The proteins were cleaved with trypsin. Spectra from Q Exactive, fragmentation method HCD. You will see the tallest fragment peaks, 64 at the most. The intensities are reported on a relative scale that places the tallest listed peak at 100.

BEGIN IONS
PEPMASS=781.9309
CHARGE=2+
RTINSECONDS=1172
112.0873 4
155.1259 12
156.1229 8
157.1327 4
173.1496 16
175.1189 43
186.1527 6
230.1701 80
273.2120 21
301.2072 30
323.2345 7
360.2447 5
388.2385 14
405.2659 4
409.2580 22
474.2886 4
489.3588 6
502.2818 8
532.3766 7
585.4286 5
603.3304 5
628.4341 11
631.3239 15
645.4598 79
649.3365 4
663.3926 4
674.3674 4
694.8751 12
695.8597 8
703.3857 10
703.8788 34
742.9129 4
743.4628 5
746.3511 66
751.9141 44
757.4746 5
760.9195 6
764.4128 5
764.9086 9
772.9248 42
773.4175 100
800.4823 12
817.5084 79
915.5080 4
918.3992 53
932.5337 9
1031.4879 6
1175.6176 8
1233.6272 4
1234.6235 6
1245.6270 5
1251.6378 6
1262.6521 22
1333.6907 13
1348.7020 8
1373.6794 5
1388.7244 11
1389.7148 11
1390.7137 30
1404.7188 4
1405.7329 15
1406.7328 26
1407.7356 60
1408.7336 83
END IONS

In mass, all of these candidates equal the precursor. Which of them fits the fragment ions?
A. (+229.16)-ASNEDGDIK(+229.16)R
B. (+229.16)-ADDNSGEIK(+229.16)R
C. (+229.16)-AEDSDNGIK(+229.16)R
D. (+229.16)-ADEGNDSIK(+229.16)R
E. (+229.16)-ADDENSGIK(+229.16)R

The answer is (+229.16)-ASNEDGDIK(+229.16)R, option A. b and y ion matches: 16 for A, 9 for B, 9 for C, 9 for D and 9 for E.

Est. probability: 99%
Peak identities: {"773.4175": "parent-NH3++", "230.1701": "intact tag", "645.4598": "y3", "817.5084": "y5", "746.3511": "b5", "918.3992": "b7", "175.1189": "y1", "772.9248": "parent-H2O++", "301.2072": "b1", "1262.6521": "y9", "409.2580": "y5++", "273.2120": "a1", "631.3239": "b4", "388.2385": "b2", "800.4823": "y5-NH3", "694.8751": "b9++", "628.4341": "y3-NH3", "932.5337": "y6", "1175.6176": "y8", "502.2818": "b3", "532.3766": "y2", "1031.4879": "b8", "603.3304": "a4", "360.2447": "a2", "743.4628": "y4-NH3", "1245.6270": "y9-NH3", "474.2886": "a3", "112.0873": "R-NH3 immonium", "915.5080": "y6-NH3"}